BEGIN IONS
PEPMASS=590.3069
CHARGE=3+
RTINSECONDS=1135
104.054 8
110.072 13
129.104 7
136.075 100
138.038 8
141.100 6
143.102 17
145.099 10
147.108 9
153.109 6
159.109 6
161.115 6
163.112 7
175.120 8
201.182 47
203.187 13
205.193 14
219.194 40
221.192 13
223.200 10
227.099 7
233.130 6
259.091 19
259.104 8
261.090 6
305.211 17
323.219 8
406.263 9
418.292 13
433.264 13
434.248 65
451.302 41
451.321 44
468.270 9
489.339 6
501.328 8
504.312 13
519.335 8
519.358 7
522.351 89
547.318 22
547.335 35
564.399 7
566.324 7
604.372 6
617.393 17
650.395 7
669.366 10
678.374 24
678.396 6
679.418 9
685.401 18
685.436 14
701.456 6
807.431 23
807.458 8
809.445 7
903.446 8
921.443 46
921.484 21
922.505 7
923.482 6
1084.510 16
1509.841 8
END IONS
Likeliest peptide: (+304.21)-EIMENYYAK(+304.21)
Match confidence: 0.99
Runners-up: none
Mods: an iTRAQ 8-plex tag on the N-terminus and an iTRAQ 8-plex tag on K9
Elemental formula: C66[13C]14H125N17[15N]2O23S
Calculated monoisotopic mass: 1767.9327 Da
Precursor error: -19.1 ppm
Share of listed intensity explained: 46%
Cleavages seen: 8 of 8
Order taken from the database: none
Explained peaks: {"104.054": "imm. M", "136.075": "imm. Y", "261.090": "int(ME)", "305.211": "intact tag", "406.263": "a1", "434.248": "b1", "451.321": "y1", "519.335": "a2", "522.351": "y2", "547.335": "b2", "650.395": "a3", "678.374": "b3", "685.436": "y3", "807.431": "b4", "903.446": "b5-18", "921.484": "b5", "1084.510": "b6"}

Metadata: Sample from Arachis hypogaea. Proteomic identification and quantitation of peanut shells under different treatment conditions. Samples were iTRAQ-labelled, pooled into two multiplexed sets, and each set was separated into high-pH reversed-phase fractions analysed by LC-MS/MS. The sample: run type: fraction series; material: shell; extract: high-pH reversed-phase peptide fraction; itraq channels: mixed treatment conditions. The protease here was trypsin. Acquisition instrument: TripleTOF 5600.